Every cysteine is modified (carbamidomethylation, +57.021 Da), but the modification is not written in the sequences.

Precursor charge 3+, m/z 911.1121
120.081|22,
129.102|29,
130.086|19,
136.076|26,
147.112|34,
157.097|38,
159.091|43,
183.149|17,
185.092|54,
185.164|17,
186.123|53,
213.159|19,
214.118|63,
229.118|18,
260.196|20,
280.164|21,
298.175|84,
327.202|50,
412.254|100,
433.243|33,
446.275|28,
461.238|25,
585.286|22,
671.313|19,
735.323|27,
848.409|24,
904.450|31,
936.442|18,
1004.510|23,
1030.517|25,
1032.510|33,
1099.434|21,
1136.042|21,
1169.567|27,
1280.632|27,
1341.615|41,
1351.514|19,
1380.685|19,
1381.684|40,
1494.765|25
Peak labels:
  120.081 imm. F
  129.102 y1-H2O+
  130.086 y1-NH3+
  136.076 imm. Y
  147.112 y1+
  157.097 a2+
  185.092 b2+
  260.196 y2+
  280.164 b3-H2O+
  298.175 b3+
  327.202 int(VLN)
  433.243 a4+
  461.238 b4+
  936.442 b8+
  1032.510 b9-NH3+
  1136.042 y21++
What it could be:
* SPLYTQM[+15.9949]VLNN[+0.9840]VGQYAATPGSDFLK - weak
* SPLYTQM[+15.9949]VLN[+0.9840]NVGQYAATPGSDFLK - very weak
* SPLYTQM[+15.9949]VLNNVGQ[+0.9840]YAATPGSDFLK - very weak
The fragments leave the site open.
Observed mass: 2730.314 Da

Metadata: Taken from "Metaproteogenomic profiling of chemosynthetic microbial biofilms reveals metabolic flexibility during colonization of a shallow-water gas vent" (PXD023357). Metaproteogenomic study of filamentous chemosynthetic microbial biofilms at a shallow-water CO2/H2S gas vent, comparing a young biofilm (grown 4 days on glass slides) with an established filament community on rocks. One sample of each stage was analysed by label-free metaproteomics, with metagenomes used for protein identification. Sample details: organism: microbial mat metagenome (Epsilon- and Gammaproteobacteria); material: filamentous microbial biofilm; setting: shallow-water marine gas vent, about 3 m depth; extract: total protein, Laemmli buffer and urea, in-gel trypsin digest; method: label-free nanoLC-MS/MS, C18, Q Exactive HF, data-dependent acquisition. Protease: trypsin.